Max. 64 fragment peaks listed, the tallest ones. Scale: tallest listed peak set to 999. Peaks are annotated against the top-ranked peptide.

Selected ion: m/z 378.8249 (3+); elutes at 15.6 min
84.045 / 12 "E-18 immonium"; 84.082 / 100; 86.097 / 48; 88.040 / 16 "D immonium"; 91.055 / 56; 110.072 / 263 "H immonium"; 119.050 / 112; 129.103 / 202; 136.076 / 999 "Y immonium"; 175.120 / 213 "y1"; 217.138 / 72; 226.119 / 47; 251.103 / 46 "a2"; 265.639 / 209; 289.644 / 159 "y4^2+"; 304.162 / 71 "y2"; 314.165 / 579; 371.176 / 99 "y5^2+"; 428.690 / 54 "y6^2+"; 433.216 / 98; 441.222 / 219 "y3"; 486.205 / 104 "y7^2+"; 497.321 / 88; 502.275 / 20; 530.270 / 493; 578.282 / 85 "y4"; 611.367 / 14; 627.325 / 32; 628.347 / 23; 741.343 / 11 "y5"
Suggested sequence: YDDYHHER
Match confidence: 0.99
Mods: none; Monoisotopic mass: 1133.4526 Da; Precursor error: +0.2 ppm; Explained intensity: 52%; Organism: Mus musculus; Precursor neutral mass: 1133.453 Da

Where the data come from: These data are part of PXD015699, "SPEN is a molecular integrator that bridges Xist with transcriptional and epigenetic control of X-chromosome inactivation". The sample is from Mus musculus. Experimental condition: material: nuclear extract; extract: GFP-trap immunoprecipitate. Proteins were cut into peptides with trypsin. Fragment spectra were generated by HCD and measured on Q Exactive HF-X.